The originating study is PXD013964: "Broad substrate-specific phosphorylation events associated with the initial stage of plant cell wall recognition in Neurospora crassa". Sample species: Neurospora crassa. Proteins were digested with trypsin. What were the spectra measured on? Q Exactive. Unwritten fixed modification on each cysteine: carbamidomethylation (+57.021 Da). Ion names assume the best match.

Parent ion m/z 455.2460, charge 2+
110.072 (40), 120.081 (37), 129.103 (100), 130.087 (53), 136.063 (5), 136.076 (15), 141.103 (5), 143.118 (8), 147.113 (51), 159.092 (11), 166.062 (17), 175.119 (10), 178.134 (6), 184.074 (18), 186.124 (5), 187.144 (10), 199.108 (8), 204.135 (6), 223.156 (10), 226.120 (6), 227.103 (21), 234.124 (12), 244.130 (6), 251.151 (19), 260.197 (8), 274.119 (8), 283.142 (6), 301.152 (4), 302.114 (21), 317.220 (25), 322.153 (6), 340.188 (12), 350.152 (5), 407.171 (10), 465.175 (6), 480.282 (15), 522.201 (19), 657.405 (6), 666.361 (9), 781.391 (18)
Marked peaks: y1 +K at 147.113; y2 +I at 260.197; y3 +G at 317.220; y4 +Y at 480.282; y5 +W at 666.361; y6 +D at 781.391; b2 +KD at 244.130; y1-H2O at 129.103; y1-NH3 at 130.087; b2-H2O at 226.120; b2-NH3 at 227.103; int. WYG at 407.171; int. DWY at 465.175; int. DWYG at 522.201; Imm-Y at 136.076; Imm-W at 159.092
Candidate peptides:
* KDWYGIK [99%]
Modifications: none
Elemental formula: C44H64N10O11
Error: +2.0 ppm
Explained intensity: 56%
Backbone bonds with an ion: 6 of 6
Protein: Small ribosomal subunit protein eS1 (rps1, Q871N9)
Position in protein: 27-33
Organism: Neurospora crassa